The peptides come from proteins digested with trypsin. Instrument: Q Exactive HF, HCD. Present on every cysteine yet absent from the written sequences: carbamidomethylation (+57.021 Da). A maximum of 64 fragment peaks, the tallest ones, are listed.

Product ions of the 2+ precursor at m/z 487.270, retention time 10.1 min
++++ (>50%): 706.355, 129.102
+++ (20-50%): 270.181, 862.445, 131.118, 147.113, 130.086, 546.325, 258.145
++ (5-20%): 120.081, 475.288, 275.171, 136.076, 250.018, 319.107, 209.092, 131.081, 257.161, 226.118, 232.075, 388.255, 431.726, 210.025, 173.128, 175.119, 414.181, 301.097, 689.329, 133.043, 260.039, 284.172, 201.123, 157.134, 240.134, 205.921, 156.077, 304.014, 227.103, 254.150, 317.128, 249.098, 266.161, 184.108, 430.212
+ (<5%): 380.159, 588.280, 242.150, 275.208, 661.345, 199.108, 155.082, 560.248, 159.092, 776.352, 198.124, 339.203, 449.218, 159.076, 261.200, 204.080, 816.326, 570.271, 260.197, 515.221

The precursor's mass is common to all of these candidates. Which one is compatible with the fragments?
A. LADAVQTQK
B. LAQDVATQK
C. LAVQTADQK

Best fit: B
The b and y ions that match come to 2 for A, 4 for B and 2 for C.

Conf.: 0.98
Labelled peaks: 129.102 y1-H2O, 130.086 y1-NH3, 147.113 y1, 157.134 a2, 257.161 y2-H2O, 258.145 y2-NH3, 275.171 y2, 546.325 y5, 661.345 y6